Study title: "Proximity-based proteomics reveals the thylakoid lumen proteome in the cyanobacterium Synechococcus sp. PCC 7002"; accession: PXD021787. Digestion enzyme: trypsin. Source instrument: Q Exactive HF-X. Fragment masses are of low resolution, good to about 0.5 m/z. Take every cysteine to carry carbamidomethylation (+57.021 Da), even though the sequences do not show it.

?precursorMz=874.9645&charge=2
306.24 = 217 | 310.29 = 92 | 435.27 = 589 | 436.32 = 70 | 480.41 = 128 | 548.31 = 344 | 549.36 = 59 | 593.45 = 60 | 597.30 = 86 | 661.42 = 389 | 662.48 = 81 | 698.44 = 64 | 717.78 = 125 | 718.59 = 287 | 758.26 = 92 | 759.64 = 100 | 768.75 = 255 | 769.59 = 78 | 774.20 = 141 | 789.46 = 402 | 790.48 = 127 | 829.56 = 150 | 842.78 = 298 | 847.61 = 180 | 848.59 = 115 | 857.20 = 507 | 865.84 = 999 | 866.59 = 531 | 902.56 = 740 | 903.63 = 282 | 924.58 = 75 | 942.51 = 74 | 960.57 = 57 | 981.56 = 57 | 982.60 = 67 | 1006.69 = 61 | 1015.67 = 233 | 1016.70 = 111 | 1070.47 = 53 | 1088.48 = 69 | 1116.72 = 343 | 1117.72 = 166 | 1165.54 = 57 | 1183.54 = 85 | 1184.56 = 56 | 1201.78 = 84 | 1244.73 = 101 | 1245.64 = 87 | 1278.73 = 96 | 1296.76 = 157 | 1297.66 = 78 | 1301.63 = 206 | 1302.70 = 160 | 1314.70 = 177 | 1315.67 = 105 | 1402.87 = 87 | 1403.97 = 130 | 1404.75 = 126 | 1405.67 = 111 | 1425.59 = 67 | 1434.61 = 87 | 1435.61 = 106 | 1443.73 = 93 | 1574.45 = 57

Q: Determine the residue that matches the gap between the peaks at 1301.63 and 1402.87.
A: Measured gap 101.24 versus residue mass 101.05: a match to threonine (T).

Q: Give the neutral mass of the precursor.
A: The calculation (m/z − 1.00728) × 2 returns 1747.914 Da.

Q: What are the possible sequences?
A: TTGSTGQTILQLLEMR - 0.99

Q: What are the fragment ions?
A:
306.24: y2
435.27: y3
436.32: y3 13C
548.31: y4
549.36: y4 13C
661.42: y5
662.48: y5 13C
774.20: y14++
789.46: y6
790.48: y6 13C
865.84: precursor-H2O++
902.56: y7
903.63: y7 13C
942.51: b10-H2O
960.57: b10
1015.67: y8
1016.70: y8 13C
1070.47: b11-H2O
1088.48: b11
1116.72: y9
1117.72: y9 13C
1201.78: b12
1244.73: y10
1245.64: y10 13C
1296.76: b13-H2O
1301.63: y11
1302.70: y11 13C
1314.70: b13
1315.67: b13 13C
1402.87: y12
1443.73: b14

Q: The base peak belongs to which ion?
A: The ion observed at m/z 865.84 is precursor-H2O++. It represents the whole peptide after loss of water.

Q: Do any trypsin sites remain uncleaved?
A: No missed sites.

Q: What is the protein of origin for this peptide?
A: Small ribosomal subunit protein uS4 (rpsD, B1XI84, Picosynechococcus sp.), residues 76 to 91.